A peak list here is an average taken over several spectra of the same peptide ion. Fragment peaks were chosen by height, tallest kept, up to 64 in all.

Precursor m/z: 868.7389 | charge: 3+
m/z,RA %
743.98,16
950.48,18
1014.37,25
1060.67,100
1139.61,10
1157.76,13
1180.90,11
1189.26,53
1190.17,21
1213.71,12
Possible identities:
1. LLEQGN(deam)TDLGYDAAKDEYVDM(ox)VK | 0.35
2. LLEQ(deam)GNTDLGYDAAKDEYVDM(ox)VK | 0.25
3. none of these | 0.40
Same sequence; the site is what is uncertain.
Identified fragments under the best match: 1060.67 y19^2, 1189.26 y21^2, 1014.37 y8, 1213.71 y10, 1180.90 y21-H2O^2 or y21-NH3^2

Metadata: Material from Zea mays was analysed. How were the ions fragmented? By HCD. Fragment m/z values are accurate only to about 0.5.